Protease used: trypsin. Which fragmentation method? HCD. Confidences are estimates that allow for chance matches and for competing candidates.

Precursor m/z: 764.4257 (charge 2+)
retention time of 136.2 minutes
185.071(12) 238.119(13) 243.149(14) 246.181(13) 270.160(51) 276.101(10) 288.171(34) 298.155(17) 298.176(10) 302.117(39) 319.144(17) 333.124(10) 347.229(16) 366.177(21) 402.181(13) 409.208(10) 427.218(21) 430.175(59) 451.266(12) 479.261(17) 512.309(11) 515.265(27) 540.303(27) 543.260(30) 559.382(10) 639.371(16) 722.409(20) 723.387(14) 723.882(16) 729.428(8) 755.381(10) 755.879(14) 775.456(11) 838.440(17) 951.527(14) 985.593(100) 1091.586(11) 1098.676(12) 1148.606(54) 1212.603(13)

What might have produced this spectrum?
PGM[Oxidation]QIPLSELVTVK
Conf.: 0.85
Other possibilities: P[Oxidation]GMQIPLSELVTVK [0.15]

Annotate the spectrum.
- 238.119: b3-CH4SO
- 246.181: y2
- 298.176: int. PLS
- 302.117: b3
- 333.124: int. GM[Oxidation]Q
- 347.229: y3
- 366.177: b4-CH4SO
- 402.181: a4
- 427.218: int. PLSE
- 430.175: b4
- 479.261: b5-CH4SO
- 515.265: a5
- 540.303: int. PLSEL
- 543.260: b5
- 559.382: y5
- 639.371: int. PLSELV
- 775.456: y7
- 985.593: y9
- 1098.676: y10